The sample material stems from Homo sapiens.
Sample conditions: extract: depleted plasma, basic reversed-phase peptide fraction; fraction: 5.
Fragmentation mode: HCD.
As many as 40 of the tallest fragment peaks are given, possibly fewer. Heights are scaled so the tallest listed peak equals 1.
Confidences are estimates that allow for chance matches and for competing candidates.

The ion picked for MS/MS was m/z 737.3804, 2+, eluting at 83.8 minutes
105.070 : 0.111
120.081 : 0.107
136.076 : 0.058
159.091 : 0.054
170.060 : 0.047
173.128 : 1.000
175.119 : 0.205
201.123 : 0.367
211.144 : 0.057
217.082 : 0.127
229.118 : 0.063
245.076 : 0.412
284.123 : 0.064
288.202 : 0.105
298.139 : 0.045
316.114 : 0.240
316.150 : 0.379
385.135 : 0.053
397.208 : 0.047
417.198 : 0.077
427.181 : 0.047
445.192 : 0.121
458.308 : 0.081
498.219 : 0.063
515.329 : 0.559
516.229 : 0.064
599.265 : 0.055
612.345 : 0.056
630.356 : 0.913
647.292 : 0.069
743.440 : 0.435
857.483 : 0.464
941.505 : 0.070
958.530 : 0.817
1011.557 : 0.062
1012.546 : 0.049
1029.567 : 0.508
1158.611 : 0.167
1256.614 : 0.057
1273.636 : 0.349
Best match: SLDEATNLN[+0.9840]GGLLR
Confidence: very high
Mods: deamidation on N9; Calculated mass: 1472.7471 Da; Mass error: -0.6 ppm; Cleavages seen: 11 of 13; Organism: Homo sapiens
Annotated peaks: 175.12 = y_1; 288.20 = y_2; 458.31 = y_4; 515.33 = y_5; 630.36 = y_6; 743.44 = y_7; 857.48 = y_8; 958.53 = y_9; 1029.57 = y_10; 1158.61 = y_11; 1273.64 = y_12; 201.12 = b_2; 316.15 = b_3; 445.19 = b_4; 516.23 = b_5; 941.51 = y_9-NH3; 1011.56 = y_10-H2O; 1012.55 = y_10-NH3; 1256.61 = y_12-NH3; 298.14 = b_3-H2O; 427.18 = b_4-H2O; 498.22 = b_5-H2O; 599.27 = b_6-H2O; 173.13 = a_2; 417.20 = a_4; 217.08 = DE-CO internal; 229.12 = LD internal; 245.08 = DE internal; 316.11 = DEA internal